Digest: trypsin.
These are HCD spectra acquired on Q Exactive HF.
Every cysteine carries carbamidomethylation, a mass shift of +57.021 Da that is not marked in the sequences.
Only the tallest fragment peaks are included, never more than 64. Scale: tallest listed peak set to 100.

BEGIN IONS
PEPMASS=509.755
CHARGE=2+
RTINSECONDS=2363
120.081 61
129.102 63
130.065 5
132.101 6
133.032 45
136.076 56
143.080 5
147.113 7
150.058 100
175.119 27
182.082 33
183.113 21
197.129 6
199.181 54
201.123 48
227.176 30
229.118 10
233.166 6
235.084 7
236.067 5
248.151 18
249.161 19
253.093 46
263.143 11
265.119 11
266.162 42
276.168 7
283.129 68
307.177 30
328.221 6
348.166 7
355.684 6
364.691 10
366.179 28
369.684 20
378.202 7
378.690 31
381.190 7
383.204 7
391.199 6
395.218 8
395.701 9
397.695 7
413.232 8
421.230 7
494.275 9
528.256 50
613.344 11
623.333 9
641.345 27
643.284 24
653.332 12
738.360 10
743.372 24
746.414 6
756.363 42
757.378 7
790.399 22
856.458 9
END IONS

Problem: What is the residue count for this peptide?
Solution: 8 residues.

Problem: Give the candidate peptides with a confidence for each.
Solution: IDHKFDLM, very strong

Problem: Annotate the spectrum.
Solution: y1 (150.058) | y2 (263.143) | y5 (653.332) | y6 (790.399) | y6(2+) (395.701) | b2 (229.118) | b3 (366.179) | b4 (494.275) | b5 (641.345) | b6 (756.363) | b6(2+) (378.690) | b3-H2O (348.166) | b5-H2O (623.333) | b6-H2O (738.360) | b6-H2O(2+) (369.684) | a2 (201.123) | a5 (613.344) | DHK internal (381.190) | KFD internal (391.199) | HKF internal (413.232) | DHKF internal (528.256) | imm. F (120.081)

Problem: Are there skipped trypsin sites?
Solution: The sequence shows 1: after K4.

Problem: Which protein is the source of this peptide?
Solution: Tubulin alpha-2 chain (TUBA2, B9DGT7), residues 391 to 398 (shared; other genes: 7).

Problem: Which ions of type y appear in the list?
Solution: y1, y2, y5 and y6.